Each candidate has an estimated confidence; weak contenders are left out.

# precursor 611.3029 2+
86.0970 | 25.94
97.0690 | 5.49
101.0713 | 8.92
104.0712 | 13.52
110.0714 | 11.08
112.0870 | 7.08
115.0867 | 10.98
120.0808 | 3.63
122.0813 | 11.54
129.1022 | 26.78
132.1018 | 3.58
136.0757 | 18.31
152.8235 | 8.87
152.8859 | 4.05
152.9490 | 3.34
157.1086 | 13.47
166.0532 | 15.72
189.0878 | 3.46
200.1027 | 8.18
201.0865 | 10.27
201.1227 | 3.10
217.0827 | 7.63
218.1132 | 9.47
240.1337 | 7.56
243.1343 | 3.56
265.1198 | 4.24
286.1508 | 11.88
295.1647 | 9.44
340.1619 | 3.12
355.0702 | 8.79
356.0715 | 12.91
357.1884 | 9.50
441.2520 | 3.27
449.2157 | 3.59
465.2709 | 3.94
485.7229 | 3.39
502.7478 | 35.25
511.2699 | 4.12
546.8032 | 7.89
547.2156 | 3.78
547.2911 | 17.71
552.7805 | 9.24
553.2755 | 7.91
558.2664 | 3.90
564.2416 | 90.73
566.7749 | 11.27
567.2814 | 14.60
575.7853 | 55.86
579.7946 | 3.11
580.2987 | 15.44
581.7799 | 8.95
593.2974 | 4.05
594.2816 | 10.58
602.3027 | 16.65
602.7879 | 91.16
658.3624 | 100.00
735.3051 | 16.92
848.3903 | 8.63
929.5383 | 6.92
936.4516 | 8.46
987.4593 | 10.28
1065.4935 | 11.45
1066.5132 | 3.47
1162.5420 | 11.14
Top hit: REYDGNIRQA
Probability correct: 99%
Modified residues: none | Share of listed intensity explained: 57% | Bond coverage: 8 of 9 | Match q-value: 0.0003 | Protein: Dual E2 ubiquitin-conjugating enzyme/E3 ubiquitin-protein ligase BIRC6 (BIRC6, Q9NR09) | Protein's organism: Homo sapiens | Neutral mass: 1220.591 Da | Order taken from the database: G5-N6
Explained peaks: imm L/I 86.0970, imm Q 101.0713, imm R-NH3 112.0870, imm Y 136.0757, y(2)-H2O 200.1027, y(2)-NH3 201.0865, y(2) 218.1132, b(2) 286.1508, y(3)-NH3 357.1884, b(3) 449.2157, b(8)^2 502.7478, b(4)-NH3 547.2156, b(9)-NH3^2 558.2664, b(4) 564.2416, b(9)^2 566.7749, b(9)^2+i 567.2814, parent-NH3^2 602.7879, y(6) 658.3624, b(6) 735.3051, b(7) 848.3903, y(8) 936.4516, b(8)-NH3 987.4593, y(9) 1065.4935

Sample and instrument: The material is from Homo sapiens. Sample details: strain: HMy2.C1R transfected with HLA-B*40:02; material: B lymphoblastoid cells; extract: HLA class I-bound peptides (W6/32 immunoaffinity, acid elution). The experiment did not involve protease digestion of the sample. The fragmentation method was HCD, and the measurements were made on Q Exactive.